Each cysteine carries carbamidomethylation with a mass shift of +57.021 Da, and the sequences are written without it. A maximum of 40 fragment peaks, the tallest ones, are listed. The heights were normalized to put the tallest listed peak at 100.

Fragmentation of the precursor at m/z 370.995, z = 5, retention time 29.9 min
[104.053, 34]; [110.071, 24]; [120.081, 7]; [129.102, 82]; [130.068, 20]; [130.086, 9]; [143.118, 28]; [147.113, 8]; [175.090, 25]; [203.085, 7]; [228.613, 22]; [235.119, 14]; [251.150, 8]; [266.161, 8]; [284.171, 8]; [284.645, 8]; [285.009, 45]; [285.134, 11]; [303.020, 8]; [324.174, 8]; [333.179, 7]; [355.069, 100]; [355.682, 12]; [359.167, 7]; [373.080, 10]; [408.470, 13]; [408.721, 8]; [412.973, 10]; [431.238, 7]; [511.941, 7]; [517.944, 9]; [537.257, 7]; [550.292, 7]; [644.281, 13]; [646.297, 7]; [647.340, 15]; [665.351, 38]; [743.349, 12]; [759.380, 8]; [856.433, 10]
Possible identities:
1) MAPSRN[+0.9840]GMVLKPHFHK (0.90)
PTMs: deamidation on N6 | Cleavages seen: 6 of 15 | Protein match: Large ribosomal subunit protein eL13 (RPL13, P26373) | Protein's organism: Homo sapiens | Residues whose order the peaks leave open: M1-A2, S4-K11, P12-H13
Explained peaks:
| m/z | ion |
|---|---|
| 104.053 | imm(M) |
| 110.071 | imm(H) |
| 120.081 | imm(F) |
| 129.102 | y1-H2O |
| 130.086 | y1-NH3 |
| 147.113 | y1 |
| 175.090 | a2 |
| 203.085 | b2 |
| 266.161 | y2-H2O |
| 284.171 | y2 |
| 333.179 | y5++ |
| 359.167 | SRN[+0.9840] internal |
| 431.238 | y3 |
| 517.944 | y13+++ |
| 550.292 | y14+++ |
| 644.281 | PSRN[+0.9840]GM internal |
| 665.351 | y5 |

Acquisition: The sample comes from Homo sapiens. Sample conditions: strain: HEK293; material: cells; method: SILAC labelling; fraction: 03. The peptides result from digestion with trypsin. Acquired with HCD fragmentation.